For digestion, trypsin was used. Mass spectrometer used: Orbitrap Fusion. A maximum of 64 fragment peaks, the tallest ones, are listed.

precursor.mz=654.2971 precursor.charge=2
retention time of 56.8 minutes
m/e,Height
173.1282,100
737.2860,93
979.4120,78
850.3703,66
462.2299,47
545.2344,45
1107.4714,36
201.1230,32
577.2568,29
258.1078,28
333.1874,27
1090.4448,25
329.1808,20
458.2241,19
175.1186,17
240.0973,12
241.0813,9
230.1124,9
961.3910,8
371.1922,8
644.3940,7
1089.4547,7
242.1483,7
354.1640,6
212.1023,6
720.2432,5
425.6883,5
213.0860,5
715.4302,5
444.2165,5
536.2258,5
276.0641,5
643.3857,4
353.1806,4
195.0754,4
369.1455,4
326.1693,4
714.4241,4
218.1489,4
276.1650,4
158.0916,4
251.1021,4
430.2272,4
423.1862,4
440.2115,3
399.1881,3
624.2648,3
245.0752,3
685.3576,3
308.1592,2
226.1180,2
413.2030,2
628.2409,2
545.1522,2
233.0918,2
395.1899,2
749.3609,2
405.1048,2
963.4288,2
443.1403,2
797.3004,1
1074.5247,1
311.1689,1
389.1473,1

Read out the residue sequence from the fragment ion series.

Converting the precursor at m/z 654.2971 (2+) to neutral mass gives 1306.580 Da.

The y ladder begins at 19.018 (water plus a proton) and is read from the C-terminus:
y1 175.1186: +156.1008 = R
y2 276.1650: +101.0464 = T
y3 333.1874: +57.0224 = G
y4 462.2299: +129.0425 = E
y5 577.2568: +115.0269 = D
y6 737.2860: +160.0292 = C(+57.02)
y7 850.3703: +113.0843 = L/I
y8 979.4120: +129.0417 = E
y9 1107.4714: +128.0594 = Q
From the last y ion to the intact peptide (MH+): 200.12 = a mass that would fit L/I + S, or T + V

b ladder, read from the N-terminal end, beginning with a proton (1.007):
b2 201.1230: +200.1157 = a mass that would fit L/I + S, or T + V
b3 329.1808: +128.0578 = Q
b4 458.2241: +129.0433 = E

Partial sequence: <gap 200.1157>QELC(cam)DEGTR. Read L as L or I.

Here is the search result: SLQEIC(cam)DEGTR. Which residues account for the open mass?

SL weighs 200.116, for the gap of 200.1157.
The peptide's calculated mass is 1306.582 Da.

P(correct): 99%
Annotation: y1 = 175.12, y2 = 276.17, y3 = 333.19, y4 = 462.23, y5 = 577.26, y6 = 737.29, y6^2 = 369.15, y7 = 850.37, y7^2 = 425.69, y8 = 979.41, y9 = 1107.47, b2 = 201.12, b3 = 329.18, b4 = 458.22, y1-17 = 158.09, y4-18 = 444.22, y9-18 = 1089.45, y9-17 = 1090.44, y9-18^2 = 545.23, b3-18 = 311.17, b4-18 = 440.21, a2 = 173.13, a4 = 430.23, int. QE-28 = 230.11, int. QE-18 = 240.10, int. LQ = 242.15, int. DE = 245.08, int. QE = 258.11, int. C(cam)D = 276.06, int. LQE-18 = 353.18, int. LQE = 371.19, int. IC(cam)D = 389.15, int. C(cam)DE = 405.10